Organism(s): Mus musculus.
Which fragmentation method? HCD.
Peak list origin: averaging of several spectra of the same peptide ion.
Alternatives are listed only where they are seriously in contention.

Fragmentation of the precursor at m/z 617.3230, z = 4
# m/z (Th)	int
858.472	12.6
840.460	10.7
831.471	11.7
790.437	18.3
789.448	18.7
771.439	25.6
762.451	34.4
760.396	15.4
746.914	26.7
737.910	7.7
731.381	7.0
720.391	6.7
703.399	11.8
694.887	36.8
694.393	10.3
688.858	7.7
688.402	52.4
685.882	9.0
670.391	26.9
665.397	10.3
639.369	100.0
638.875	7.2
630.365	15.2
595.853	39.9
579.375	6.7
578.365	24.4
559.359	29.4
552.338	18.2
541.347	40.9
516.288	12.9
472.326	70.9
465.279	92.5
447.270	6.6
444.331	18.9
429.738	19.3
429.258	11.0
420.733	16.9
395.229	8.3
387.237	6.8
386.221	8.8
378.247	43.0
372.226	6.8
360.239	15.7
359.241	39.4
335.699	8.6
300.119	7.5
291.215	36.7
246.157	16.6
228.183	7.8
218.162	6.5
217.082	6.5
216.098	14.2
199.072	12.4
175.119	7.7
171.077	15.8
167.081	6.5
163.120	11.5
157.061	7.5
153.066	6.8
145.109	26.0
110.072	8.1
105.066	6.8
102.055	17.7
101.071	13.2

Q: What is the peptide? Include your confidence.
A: (itraq4)-TLLSETSSQSSK(itraq4)S(ph)PSLSSK(itraq4), 95%

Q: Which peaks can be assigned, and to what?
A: 291.215 [y_1]; 378.247 [y_2]; 465.279 [y_3]; 578.365 [y_4]; 665.397 [y_5]; 762.451 [y_6]; 246.157 [b_1]; 359.241 [b_2]; 472.326 [b_3]; 559.359 [b_4]; 688.402 [b_5]; 789.448 [b_6]; 360.239 [y_2-18]; 447.270 [y_3-18]; 831.471 [y_7-98]; 552.338 [y_8-98(2+)]; 595.853 [y_9-98(2+)]; 639.369 [y_10-98(2+)]; 703.399 [y_11-98(2+)]; 746.914 [y_12-98(2+)]; 790.437 [y_13-98(2+)]; 541.347 [b_4-18]; 670.391 [b_5-18]; 771.439 [b_6-18]; 858.472 [b_7-18]; 218.162 [a_1]; 444.331 [a_3]; 199.072 [int. SE-18]; 216.098 [int. SQ]; 217.082 [int. SE]; 101.071 [imm Q]; 102.055 [imm E]; 145.109 [intact tag]; 579.375 [y_4+i]